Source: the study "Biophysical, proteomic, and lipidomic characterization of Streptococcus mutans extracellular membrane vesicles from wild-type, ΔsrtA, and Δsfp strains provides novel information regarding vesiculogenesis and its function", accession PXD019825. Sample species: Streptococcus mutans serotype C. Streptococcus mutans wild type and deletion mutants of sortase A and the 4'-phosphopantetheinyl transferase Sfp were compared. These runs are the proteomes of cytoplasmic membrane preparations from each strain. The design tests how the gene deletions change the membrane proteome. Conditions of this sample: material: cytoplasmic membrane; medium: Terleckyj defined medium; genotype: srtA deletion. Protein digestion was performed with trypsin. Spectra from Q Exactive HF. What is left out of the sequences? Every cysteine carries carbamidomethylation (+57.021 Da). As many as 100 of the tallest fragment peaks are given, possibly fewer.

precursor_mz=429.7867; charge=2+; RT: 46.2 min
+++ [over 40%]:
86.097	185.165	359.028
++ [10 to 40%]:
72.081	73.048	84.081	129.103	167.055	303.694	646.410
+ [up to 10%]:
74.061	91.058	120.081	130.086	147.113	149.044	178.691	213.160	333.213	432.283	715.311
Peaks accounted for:
m/z 147.113: y1
m/z 333.213: y3
m/z 432.283: y4
m/z 646.410: y6
m/z 213.160: b2
m/z 129.103: y1-H2O
m/z 130.086: y1-NH3
m/z 185.165: a2
m/z 72.081: immonium V
m/z 74.061: immonium T
m/z 84.081: immonium K-NH3
m/z 86.097: immonium L/I
Proposed sequence: IVLTVSVK
Confidence: 0.99
Lower-ranked matches: none close
PTMs: none | Formula: C40H75N9O11 | Calculated mass: 857.5586 Da | Error: +0.3 ppm | Intensity explained: 60% | Cleavages seen: 4 of 7 | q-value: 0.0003 | Source protein: DUF4352 domain-containing protein (IGS65_002085, A0AAX1K3J3) | Protein positions: 125-132 | Taxon: Streptococcus mutans | Precursor neutral mass: 857.559 Da | Order not shown by the fragments: I1-V2, L3-T4, S6-V7